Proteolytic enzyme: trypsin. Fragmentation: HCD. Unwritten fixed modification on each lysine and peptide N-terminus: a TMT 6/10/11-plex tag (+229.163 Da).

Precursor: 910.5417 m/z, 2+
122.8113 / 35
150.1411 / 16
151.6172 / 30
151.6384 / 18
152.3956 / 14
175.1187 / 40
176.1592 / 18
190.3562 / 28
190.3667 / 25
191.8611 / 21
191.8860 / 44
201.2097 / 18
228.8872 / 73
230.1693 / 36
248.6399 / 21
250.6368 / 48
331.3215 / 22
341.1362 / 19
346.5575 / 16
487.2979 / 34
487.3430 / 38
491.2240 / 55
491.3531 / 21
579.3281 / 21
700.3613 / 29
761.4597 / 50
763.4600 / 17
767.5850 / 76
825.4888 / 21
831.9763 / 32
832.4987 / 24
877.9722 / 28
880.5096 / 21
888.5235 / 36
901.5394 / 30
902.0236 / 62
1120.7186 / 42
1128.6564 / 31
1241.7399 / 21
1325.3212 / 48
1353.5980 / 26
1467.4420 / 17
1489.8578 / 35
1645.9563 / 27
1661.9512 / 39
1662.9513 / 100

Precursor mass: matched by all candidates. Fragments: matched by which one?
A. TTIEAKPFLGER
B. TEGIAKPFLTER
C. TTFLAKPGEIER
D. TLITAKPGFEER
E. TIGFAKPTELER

TTFLAKPGEIER, listed as C. Matches among the b and y ions: 3 for A, 3 for B, 9 for C, 3 for D and 3 for E.

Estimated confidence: almost certain, 99%
Fragment matches:
175.1187  y1
230.1693  whole tag
579.3281  b3
700.3613  y6
763.4600  b5
901.5394  precursor-H2O(2+)
902.0236  precursor-NH3(2+)
1120.7186  b6
1128.6564  y8
1241.7399  y9
1489.8578  y11
1645.9563  b11